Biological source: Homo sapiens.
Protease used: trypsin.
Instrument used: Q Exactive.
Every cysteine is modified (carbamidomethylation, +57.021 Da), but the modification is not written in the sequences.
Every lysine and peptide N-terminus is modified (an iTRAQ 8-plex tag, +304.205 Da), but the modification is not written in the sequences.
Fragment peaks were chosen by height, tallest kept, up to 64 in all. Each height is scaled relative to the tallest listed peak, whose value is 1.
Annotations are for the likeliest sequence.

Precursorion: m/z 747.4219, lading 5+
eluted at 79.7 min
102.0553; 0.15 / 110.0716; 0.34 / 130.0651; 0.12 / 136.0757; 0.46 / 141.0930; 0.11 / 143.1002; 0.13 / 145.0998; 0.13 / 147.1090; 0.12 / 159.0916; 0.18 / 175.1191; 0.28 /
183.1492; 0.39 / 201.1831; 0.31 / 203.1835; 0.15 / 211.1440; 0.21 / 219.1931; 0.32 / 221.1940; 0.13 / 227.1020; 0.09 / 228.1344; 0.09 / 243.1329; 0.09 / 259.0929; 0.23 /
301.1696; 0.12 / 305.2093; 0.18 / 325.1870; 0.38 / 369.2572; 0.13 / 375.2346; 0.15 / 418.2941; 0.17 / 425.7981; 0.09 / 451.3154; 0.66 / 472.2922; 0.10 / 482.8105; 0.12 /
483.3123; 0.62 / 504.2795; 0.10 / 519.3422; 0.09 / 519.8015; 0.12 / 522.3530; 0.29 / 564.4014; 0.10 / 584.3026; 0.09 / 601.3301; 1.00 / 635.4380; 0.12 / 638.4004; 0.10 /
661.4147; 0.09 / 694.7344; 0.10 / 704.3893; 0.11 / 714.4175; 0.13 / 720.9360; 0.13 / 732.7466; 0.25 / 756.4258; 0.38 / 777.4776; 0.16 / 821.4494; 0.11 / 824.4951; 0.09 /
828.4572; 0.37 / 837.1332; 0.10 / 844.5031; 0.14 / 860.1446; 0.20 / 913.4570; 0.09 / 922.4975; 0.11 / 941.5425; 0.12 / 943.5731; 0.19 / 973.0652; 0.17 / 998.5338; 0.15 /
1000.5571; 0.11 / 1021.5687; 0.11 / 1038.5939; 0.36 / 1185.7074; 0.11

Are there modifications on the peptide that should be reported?
Yes, as follows: deamidation on N3.

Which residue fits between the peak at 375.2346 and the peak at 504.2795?
For a gap of 129.0449, the match is glutamate (E), with residue mass 129.0426.

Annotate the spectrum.
175.1191 y1 +R, 375.2346 y3 +SL, 504.2795 y4 +E, 601.3301 y5 +P, 301.1696 y5^2, 714.4175 y6 +L, 828.4572 y7 +N, 941.5425 y8 +L, 1038.5939 y9 +P, 519.8015 y9^2, 369.2572 b1^2 +K, 425.7981 b2^2 +L, 483.3123 b3^2 +N[+0.9840], 720.9360 b7^2, 777.4776 b8^2 +L, 973.0652 b11^2 +YLD, 694.7344 b12^3 +H, 732.7466 b13^3 +N, 756.4258 b14^3 +A, 837.1332 b16^3 +LE, 584.3026 y5-NH3, 1021.5687 y9-NH3, 638.4004 b6-H2O^2, 183.1492 internal PL-CO, 211.1440 internal PL, 227.1020 internal PE, 228.1344 internal NL, 243.1329 internal LE, 325.1870 internal PLN, 102.0553 imm. E, 110.0716 imm. H, 136.0757 imm. Y

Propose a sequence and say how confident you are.
KLN[+0.9840]NLTFLYLDHNALESVPLNLPESLR, 95%

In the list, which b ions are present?
b1, b2, b3, b7, b8, b11, b12, b13, b14 and b16.

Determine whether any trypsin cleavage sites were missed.
1, located after K1.

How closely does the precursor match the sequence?
The calculated value is m/z 747.4215, and the resulting error is +0.5 ppm.

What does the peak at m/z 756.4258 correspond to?
The annotation at m/z 756.4258 is b14^3, which stands for the first 14 residues (KLNNLTFLYLDHNA), charge 3+.